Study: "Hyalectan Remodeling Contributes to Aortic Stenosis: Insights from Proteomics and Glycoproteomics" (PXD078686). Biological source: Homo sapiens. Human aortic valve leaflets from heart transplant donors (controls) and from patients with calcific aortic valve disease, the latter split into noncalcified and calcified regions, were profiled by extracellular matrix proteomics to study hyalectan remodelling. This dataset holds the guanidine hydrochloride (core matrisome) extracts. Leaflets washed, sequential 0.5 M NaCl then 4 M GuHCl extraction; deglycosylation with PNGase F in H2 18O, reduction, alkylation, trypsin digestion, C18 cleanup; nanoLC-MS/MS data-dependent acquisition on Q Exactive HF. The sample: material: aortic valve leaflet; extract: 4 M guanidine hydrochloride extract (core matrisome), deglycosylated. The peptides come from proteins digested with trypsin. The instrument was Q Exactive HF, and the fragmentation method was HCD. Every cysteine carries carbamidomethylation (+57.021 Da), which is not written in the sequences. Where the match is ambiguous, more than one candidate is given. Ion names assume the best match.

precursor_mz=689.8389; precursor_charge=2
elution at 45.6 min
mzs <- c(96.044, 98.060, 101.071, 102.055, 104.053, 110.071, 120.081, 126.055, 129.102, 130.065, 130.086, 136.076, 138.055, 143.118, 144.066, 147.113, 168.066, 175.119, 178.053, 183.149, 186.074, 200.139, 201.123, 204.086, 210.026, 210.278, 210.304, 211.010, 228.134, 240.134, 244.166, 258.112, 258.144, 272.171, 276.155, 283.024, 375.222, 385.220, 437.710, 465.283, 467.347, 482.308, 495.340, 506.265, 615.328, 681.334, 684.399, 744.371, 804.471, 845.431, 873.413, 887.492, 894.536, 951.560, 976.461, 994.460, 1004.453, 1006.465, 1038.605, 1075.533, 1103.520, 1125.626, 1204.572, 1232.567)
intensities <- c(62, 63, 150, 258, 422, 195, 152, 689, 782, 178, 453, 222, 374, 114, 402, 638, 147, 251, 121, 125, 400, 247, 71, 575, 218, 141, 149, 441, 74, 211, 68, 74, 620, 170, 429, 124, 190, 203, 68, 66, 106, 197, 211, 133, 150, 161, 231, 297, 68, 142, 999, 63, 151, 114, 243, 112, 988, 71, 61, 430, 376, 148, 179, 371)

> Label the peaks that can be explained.
873.413 (b7) | 1004.453 (b8) | 129.102 (y1-H2O) | 147.113 (y1) | 258.144 (y2-H2O) | 130.086 (y1-NH3) | 1075.533 (a9) | 276.155 (y2) | 104.053 (imm(M)) | 1103.520 (b9) | 1232.567 (b10) | 744.371 (b6) | 102.055 (imm(E)) | 976.461 (a8) | 385.220 (b3) | 375.222 (y3) | 1204.572 (a10) | 615.328 (b5) | 506.265 (y4) | 994.460 (y8)

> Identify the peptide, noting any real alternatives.
#1 RLDVMEEMVEK [99%]

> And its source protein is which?
Placenta-specific protein 9 (PLAC9, Q5JTB6), residues 48 to 58.

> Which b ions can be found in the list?
b3, b5, b6, b7, b8, b9 and b10.

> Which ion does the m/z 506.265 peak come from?
m/z 506.265 is labelled y4, which refers to the last 4 residues (MVEK), charge 1+.